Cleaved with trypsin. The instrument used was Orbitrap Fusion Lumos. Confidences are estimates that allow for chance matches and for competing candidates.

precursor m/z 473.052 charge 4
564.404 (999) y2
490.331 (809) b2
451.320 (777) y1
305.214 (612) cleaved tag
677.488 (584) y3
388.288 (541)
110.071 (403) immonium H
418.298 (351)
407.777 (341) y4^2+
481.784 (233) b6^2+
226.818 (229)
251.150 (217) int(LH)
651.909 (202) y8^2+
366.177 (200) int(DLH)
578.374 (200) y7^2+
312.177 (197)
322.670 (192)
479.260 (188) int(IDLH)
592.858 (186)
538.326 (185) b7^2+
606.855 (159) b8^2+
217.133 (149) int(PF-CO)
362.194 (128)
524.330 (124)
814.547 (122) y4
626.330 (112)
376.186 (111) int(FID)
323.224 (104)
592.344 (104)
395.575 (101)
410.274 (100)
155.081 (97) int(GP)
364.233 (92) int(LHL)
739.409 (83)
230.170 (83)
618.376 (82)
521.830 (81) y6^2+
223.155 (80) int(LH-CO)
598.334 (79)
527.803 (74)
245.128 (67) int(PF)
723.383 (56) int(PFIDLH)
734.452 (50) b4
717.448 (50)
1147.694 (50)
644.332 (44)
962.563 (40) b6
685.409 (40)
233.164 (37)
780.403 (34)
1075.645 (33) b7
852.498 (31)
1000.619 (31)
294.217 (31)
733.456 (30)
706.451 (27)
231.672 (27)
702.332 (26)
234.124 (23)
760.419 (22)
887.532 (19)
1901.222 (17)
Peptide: K[+304.2071]GPFIDLHLLK[+304.2071] [85%]; or [+304.2071]-KGPFIDLHLLK[+304.2071] [15%]
Molecular formula: C78[13C]14H151N17[15N]4O20; Precursor neutral mass: 1888.179 Da